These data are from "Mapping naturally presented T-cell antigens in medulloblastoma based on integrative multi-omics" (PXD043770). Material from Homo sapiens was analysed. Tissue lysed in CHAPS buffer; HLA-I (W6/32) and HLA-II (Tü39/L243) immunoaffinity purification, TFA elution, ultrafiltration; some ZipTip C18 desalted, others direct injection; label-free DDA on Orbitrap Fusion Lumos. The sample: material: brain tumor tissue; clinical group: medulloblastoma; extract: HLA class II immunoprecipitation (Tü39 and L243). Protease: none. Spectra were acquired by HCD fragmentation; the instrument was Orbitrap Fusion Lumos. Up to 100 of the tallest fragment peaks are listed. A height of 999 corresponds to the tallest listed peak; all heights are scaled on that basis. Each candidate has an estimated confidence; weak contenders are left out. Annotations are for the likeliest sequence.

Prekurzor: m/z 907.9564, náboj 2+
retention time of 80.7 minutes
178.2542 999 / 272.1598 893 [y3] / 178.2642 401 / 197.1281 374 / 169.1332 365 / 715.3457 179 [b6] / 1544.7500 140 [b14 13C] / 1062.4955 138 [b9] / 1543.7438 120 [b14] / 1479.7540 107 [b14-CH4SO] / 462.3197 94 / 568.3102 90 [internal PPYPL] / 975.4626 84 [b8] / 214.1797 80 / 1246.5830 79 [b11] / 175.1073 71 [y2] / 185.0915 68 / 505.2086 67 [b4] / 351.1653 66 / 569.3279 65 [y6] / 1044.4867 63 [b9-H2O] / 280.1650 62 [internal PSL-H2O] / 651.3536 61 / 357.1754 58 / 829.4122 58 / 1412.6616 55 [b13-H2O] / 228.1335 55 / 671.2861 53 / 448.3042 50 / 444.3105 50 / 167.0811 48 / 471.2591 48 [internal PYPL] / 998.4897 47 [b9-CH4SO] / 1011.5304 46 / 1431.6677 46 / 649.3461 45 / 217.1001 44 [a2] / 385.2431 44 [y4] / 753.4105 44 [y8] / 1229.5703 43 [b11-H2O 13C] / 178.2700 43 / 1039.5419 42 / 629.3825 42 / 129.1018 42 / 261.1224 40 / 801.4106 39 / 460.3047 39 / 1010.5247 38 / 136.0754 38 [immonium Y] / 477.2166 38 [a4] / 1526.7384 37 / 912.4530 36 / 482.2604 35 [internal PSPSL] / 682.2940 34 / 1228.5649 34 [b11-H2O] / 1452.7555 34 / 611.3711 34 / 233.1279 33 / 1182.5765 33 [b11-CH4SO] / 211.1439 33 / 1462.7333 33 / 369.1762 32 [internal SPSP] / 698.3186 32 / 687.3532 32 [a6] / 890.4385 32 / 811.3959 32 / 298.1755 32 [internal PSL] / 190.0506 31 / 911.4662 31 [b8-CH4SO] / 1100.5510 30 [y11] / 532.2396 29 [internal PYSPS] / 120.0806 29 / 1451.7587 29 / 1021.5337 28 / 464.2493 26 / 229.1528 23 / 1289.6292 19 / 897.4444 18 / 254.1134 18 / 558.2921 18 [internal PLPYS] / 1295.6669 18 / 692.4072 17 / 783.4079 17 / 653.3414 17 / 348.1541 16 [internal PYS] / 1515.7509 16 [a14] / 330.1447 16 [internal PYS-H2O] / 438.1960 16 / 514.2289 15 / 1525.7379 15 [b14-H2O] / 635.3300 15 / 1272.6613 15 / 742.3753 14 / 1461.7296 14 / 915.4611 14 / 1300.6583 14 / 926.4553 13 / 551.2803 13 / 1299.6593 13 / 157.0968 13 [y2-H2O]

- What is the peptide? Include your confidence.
  1) M(+15.99)PPYPLPYSPSPSLPVG | firm

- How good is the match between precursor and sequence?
  m/z calculated: 907.9553. Resulting error: +1.2 ppm.

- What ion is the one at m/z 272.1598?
  m/z 272.1598 is labelled y3, which refers to the last 3 residues (PVG), charge 1+.

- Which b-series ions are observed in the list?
  b4, b6, b8, b9, b11 and b14.

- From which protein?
  Vacuolar protein sorting-associated protein 37C (VPS37C, A5D8V6), residues 200 to 216.